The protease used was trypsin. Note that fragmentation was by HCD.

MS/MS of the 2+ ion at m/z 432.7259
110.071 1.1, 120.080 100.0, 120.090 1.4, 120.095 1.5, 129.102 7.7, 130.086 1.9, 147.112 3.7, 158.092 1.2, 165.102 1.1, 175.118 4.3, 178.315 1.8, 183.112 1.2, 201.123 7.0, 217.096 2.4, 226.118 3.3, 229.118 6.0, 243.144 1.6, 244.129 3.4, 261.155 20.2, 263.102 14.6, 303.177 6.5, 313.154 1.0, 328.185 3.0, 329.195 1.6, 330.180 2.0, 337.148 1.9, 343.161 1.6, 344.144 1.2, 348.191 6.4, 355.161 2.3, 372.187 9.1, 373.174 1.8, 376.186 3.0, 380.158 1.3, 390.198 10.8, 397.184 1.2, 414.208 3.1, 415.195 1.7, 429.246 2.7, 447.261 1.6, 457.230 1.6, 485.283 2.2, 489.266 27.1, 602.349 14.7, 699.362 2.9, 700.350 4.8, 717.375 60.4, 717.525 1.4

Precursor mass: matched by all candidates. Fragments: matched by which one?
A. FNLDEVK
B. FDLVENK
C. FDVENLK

B: FDLVENK.

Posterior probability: 99%
Peaks accounted for: imm. F (120.080), y1-H2O (129.102), y1-NH3 (130.086), y1 (147.112), int(DL-CO) (201.123), int(DL) (229.118), y2-H2O (243.144), y2-NH3 (244.129), y2 (261.155), b2 (263.102), int(DLV) (328.185), int(VEN) (343.161), a3 (348.191), y3-H2O (372.187), y3-NH3 (373.174), b3 (376.186), y3 (390.198), int(DLVE) (457.230), y4 (489.266), y5 (602.349), y6-H2O (699.362), y6-NH3 (700.350), y6 (717.375)